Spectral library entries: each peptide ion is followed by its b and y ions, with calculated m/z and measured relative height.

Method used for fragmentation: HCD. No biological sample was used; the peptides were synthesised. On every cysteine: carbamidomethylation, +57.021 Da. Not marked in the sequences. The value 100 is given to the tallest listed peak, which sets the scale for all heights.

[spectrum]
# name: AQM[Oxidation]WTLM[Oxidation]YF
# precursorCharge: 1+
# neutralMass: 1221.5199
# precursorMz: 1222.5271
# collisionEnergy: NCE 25
m/e & RelativeIntensity & ion \\
200.1030 & 11 & b2 \\
347.1384 & 56 & b3 \\
476.1850 & 30 & y3 \\
533.2177 & 42 & b4 \\
589.2690 & 26 & y4 \\
634.2654 & 44 & b5 \\
690.3167 & 23 & y5 \\
747.3494 & 71 & b6 \\
876.3961 & 69 & y6 \\
894.3848 & 100 & b7 \\
1023.4315 & 48 & y7 \\
1057.4481 & 86 & b8 \\

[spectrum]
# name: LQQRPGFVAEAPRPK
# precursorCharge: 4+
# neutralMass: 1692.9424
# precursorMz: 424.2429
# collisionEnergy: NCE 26
m/e & RelativeIntensity & ion \\
147.1128 & 4 & y1 \\
242.1499 & 40 & b2 \\
244.1656 & 5 & y2 \\
249.1634 & 30 & y4++ \\
256.8169 & 1 & y7+++ \\
263.6584 & 8 & b4++ \\
284.6819 & 35 & y5++ \\
289.8398 & 2 & y8+++ \\
312.1848 & 1 & b5++ \\
338.8625 & 1 & y9+++ \\
340.6956 & 6 & b6++ \\
370.2085 & 3 & b3 \\
384.7218 & 41 & y7++ \\
390.2206 & 4 & y11+++ \\
400.2667 & 2 & y3 \\
414.2298 & 11 & b7++ \\
434.2560 & 12 & y8++ \\
442.2543 & 10 & y12+++ \\
463.7640 & 16 & b8++ \\
484.2686 & 1 & b13+++ \\
484.9405 & 93 & y13+++ \\
497.3195 & 100 & y4 \\
499.2825 & 14 & b9++ \\
516.6196 & 3 & b14+++ \\
526.3096 & 4 & b4 \\
527.6267 & 43 & y14+++ \\
536.3009 & 2 & y10++ \\
563.8038 & 7 & b10++ \\
568.3566 & 35 & y5 \\
584.8273 & 6 & y11++ \\
599.3224 & 1 & b11++ \\
662.8779 & 4 & y12++ \\
680.3839 & 2 & b6 \\
697.3992 & 30 & y6 \\
726.9072 & 2 & y13++ \\
768.4363 & 33 & y7 \\
827.4523 & 3 & b7 \\
926.5207 & 1 & b8 \\
997.5578 & 2 & b9 \\
1071.5946 & 1 & y10 \\

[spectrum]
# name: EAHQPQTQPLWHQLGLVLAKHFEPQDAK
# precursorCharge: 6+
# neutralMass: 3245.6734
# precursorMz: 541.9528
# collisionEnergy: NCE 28
m/e & RelativeIntensity & ion \\
147.1128 & 38 & y1 \\
218.1499 & 91 & y2 \\
231.1214 & 13 & y4++ \\
279.6477 & 24 & y5++ \\
333.1768 & 14 & y3 \\
338.1459 & 7 & b3 \\
346.1616 & 6 & b6++ \\
396.6854 & 7 & b7++ \\
461.2354 & 7 & y4 \\
466.2045 & 21 & b4 \\
486.2327 & 40 & y8++ \\
499.2804 & 14 & y13+++ \\
550.2802 & 19 & y9++ \\
558.2882 & 100 & y5 \\
585.7988 & 34 & y10++ \\
622.3199 & 8 & b16+++ \\
642.3408 & 72 & y11++ \\
644.3548 & 25 & y17+++ \\
691.3158 & 16 & b6 \\
691.8750 & 45 & y12++ \\
706.3812 & 38 & y18+++ \\
744.0759 & 13 & y19+++ \\
748.4170 & 9 & y13++ \\
776.4268 & 50 & y20+++ \\
776.9277 & 27 & y14++ \\
833.4698 & 23 & y15++ \\
834.3992 & 27 & y7 \\
876.4343 & 19 & b15++ \\
897.4991 & 11 & y16++ \\
966.0285 & 9 & y17++ \\
971.4581 & 27 & y8 \\

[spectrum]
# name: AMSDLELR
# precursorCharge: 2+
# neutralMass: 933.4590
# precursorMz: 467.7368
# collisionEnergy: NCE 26
m/e & RelativeIntensity & ion \\
175.1190 & 2 & y1 \\
203.0849 & 19 & b2 \\
265.6685 & 1 & y4++ \\
288.2030 & 5 & y2 \\
290.1169 & 2 & b3 \\
366.6980 & 1 & y6++ \\
405.1439 & 1 & b4 \\
417.2456 & 6 & y3 \\
432.2182 & 6 & y7++ \\
530.3297 & 12 & y4 \\
645.3566 & 11 & y5 \\
732.3887 & 100 & y6 \\
863.4291 & 3 & y7 \\

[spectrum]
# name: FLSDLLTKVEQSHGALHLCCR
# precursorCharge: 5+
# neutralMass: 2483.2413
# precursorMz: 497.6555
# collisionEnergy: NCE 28
m/e & RelativeIntensity & ion \\
175.1190 & 5 & y1 \\
261.1598 & 38 & b2 \\
373.1653 & 6 & y5++ \\
375.1798 & 6 & y9+++ \\
493.7366 & 22 & y8++ \\
495.1802 & 28 & y3 \\
522.9136 & 16 & y13+++ \\
562.2661 & 12 & y9++ \\
565.6120 & 32 & y14+++ \\
599.2946 & 100 & y15+++ \\
605.7820 & 8 & y10++ \\
608.2643 & 18 & y4 \\
636.9892 & 83 & y16+++ \\
674.6839 & 61 & y17+++ \\
713.0262 & 38 & y18+++ \\
734.3326 & 18 & y12++ \\
742.0369 & 37 & y19+++ \\
745.3232 & 10 & y5 \\
783.8668 & 23 & y13++ \\
847.9143 & 11 & y14++ \\
898.4382 & 11 & y15++ \\

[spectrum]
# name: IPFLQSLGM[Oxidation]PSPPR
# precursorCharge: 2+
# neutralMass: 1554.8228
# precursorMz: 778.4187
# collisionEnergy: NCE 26
m/e & RelativeIntensity & ion \\
175.1190 & 3 & y1 \\
211.1441 & 19 & b2 \\
272.1717 & 4 & y2 \\
358.2125 & 37 & b3 \\
369.2245 & 28 & y3 \\
456.2565 & 1 & y4 \\
471.2966 & 16 & b4 \\
543.2740 & 2 & y10++ \\
553.3093 & 49 & y5 \\
599.3552 & 21 & b5 \\
599.8161 & 4 & y11++ \\
673.3503 & 6 & y12++ \\
686.3872 & 10 & b6 \\
700.3447 & 9 & y6 \\
721.8766 & 100 & y13++ \\
757.3661 & 43 & y7 \\
799.4713 & 9 & b7 \\
856.4927 & 5 & b8 \\
870.4502 & 18 & y8 \\
957.4822 & 44 & y9 \\
1003.5281 & 14 & b9 \\
1085.5408 & 36 & y10 \\
1187.6129 & 7 & b11 \\
1198.6249 & 19 & y11 \\
1345.6932 & 15 & y12 \\
1442.7461 & 2 & y13 \\

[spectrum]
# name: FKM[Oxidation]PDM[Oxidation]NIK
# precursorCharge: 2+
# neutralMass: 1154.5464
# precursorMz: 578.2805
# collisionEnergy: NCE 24
m/e & RelativeIntensity & ion \\
147.1128 & 6 & y1 \\
276.1707 & 82 & b2 \\
423.2061 & 41 & b3 \\
440.6988 & 8 & y7++ \\
448.6857 & 2 & b7++ \\
504.7463 & 16 & y8++ \\
521.2752 & 18 & y4 \\
635.2858 & 11 & b5 \\
636.3021 & 2 & y5 \\
733.3549 & 100 & y6 \\
880.3903 & 77 & y7 \\
896.3641 & 2 & b7 \\
1009.4482 & 7 & b8 \\

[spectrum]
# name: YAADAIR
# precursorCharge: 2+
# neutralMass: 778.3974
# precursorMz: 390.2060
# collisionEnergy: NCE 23
m/e & RelativeIntensity & ion \\
175.1190 & 2 & y1 \\
235.1077 & 47 & b2 \\
273.1557 & 1 & y5++ \\
288.2030 & 2 & y2 \\
306.1448 & 5 & b3 \\
308.6743 & 1 & y6++ \\
359.2401 & 8 & y3 \\
421.1718 & 2 & b4 \\
474.2671 & 15 & y4 \\
492.2089 & 1 & b5 \\
545.3042 & 100 & y5 \\
616.3413 & 37 & y6 \\